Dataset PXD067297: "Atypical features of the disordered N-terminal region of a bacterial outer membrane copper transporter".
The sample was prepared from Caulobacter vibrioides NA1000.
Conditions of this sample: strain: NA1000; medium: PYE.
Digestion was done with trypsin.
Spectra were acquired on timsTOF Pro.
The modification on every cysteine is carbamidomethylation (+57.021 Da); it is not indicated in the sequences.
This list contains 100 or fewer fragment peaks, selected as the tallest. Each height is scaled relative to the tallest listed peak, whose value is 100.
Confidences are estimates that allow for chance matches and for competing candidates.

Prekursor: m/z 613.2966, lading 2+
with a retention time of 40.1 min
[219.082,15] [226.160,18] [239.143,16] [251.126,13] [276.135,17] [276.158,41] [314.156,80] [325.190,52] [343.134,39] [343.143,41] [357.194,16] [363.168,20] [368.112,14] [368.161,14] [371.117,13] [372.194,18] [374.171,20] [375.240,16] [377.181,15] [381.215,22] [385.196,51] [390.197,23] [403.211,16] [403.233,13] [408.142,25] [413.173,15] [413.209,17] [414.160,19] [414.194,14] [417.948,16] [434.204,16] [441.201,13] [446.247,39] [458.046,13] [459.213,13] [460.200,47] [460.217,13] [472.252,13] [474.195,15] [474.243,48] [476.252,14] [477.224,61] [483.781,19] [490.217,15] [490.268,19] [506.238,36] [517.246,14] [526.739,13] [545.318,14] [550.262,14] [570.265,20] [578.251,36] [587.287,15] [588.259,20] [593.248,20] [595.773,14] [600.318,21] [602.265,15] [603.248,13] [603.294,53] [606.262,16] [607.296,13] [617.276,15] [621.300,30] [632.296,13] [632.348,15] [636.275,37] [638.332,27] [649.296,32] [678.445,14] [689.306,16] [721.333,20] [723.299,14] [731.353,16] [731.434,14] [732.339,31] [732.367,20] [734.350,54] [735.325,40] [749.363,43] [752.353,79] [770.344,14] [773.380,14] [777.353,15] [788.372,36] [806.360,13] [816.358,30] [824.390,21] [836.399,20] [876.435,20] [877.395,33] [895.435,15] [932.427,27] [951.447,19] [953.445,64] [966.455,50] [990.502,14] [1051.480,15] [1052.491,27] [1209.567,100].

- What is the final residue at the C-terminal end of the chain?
  Valine (V)

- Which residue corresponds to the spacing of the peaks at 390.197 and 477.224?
  The gap equals 87.027 and corresponds to serine (S), which has a residue mass of 87.032.

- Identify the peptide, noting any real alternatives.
  MSLAAFQSNTGV
Chance of being right: 99%
Runners-up: n/a

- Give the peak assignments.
  314.16 b3-H2O, 752.35 y7, 477.22 y5, 734.35 y7-H2O, 603.29 b6-H2O, 385.20 b4-H2O, 474.24 b5, 460.20 y5-NH3, 749.36 b7, 276.16 y3, 735.33 y7-NH3, 877.40 y9-NH3, 732.34 b7-NH3, 621.30 b6, 932.43 b9-H2O, 390.20 y4, 836.40 b8, 588.26 y6-NH3, 876.44 y9-H2O, 363.17 int(FQS), 372.19 y4-H2O, 731.35 b7-H2O, 434.20 int(AFQS), 587.29 y6-H2O, 1051.48 b10, 219.08 b2, 990.50 y10-NH3, 806.36 y8-NH3, 403.23 int(LAAF), 459.21 y5-H2O

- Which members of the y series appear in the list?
  y3, y4, y5 and y7.

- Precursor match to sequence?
  Calculated m/z: 613.2977; error: -1.8 ppm.